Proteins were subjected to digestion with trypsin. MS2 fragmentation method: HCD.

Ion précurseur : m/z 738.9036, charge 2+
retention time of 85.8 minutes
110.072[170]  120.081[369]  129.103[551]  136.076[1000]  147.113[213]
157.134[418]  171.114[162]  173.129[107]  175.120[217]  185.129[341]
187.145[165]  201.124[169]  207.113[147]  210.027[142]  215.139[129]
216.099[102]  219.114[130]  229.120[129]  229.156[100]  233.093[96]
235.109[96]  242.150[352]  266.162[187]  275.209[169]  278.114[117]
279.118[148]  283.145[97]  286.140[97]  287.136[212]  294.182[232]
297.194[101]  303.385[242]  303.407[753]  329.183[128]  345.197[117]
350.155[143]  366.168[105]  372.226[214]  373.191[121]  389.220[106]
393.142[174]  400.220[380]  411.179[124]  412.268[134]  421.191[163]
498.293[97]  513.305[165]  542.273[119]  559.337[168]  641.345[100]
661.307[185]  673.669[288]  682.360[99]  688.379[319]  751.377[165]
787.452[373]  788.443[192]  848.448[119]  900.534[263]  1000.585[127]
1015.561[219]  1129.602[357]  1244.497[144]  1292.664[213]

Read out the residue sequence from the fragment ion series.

With m/z 738.9036 and charge 2+, the precursor has a neutral mass of 1475.793 Da.

For the y series, read from the C-terminus and start from water plus a proton (19.018):
y1 147.113: +128.095 = K
y2 275.209: +128.096 = K
y3 412.268: +137.059 = H
y4 559.337: +147.069 = F
y5 688.379: +129.042 = E
y6 787.452: +99.073 = V
y7 900.534: +113.082 = L/I
y8 1015.561: +115.027 = D
y9 1129.602: +114.041 = N
y10 1292.664: +163.062 = Y
Taking the last y ion from MH+ leaves 184.14 = a gap, perhaps A + L/I

So far the sequence reads <gap 184.14>YNDLVEFHKK, with masses in place of the unread parts. Leu and Ile weigh the same, so both are written L.

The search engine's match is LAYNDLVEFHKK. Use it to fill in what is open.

Gap 184.14 -> LA (184.121)
The peptide's calculated mass is 1475.777 Da.

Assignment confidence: 0.90
Ions assigned: 110.072: imm. H | 120.081: imm. F | 129.103: y1-H2O+ | 136.076: imm. Y | 147.113: y1+ | 157.134: a2+ | 185.129: b2+ | 275.209: y2+ | 393.142: int. YND | 412.268: y3+ | 542.273: int. EFHK | 559.337: y4+ | 682.360: y11++ | 688.379: y5+ | 787.452: y6+ | 900.534: y7+ | 1015.561: y8+ | 1129.602: y9+ | 1292.664: y10+